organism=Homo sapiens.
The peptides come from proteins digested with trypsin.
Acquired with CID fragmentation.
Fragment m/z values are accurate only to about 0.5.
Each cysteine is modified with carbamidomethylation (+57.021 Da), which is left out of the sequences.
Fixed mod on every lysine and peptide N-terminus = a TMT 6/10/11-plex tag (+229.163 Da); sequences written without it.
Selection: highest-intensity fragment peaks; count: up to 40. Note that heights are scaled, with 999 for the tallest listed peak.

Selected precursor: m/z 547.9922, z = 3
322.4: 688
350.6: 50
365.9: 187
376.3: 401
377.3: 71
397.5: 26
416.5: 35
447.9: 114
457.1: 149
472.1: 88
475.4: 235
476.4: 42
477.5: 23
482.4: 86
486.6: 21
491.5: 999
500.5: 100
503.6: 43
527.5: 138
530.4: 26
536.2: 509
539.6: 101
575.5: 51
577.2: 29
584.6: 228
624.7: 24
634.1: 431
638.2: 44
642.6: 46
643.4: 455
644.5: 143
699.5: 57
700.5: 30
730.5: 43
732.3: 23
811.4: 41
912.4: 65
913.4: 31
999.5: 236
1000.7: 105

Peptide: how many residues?
Number of residues: 11.

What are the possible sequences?
1. SLFSFTSPAVK (confident, 99%)

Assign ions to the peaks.
376.3: y1
475.4: y2
643.4: y4
322.4: y4²⁺
730.5: y5
365.9: y5²⁺
577.2: b3
811.4: b5
912.4: b6
457.1: b6²⁺
999.5: b7
500.5: b7²⁺
584.6: b9²⁺
634.1: b10²⁺
447.9: b6-H2O²⁺
491.5: b7-H2O²⁺
575.5: b9-H2O²⁺
377.3: y1 M+1
476.4: y2 M+1
644.5: y4 M+1
913.4: b6 M+1

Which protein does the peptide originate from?
Mothers against decapentaplegic homolog 5 (SMAD5, Q99717), residues 6 to 16 (not unique: other genes encoding it, 2).

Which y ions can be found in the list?
y1, y2, y4 and y5.

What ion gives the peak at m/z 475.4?
Ion y2 is the peak at m/z 475.4: the last 2 residues (VK), charge 1+.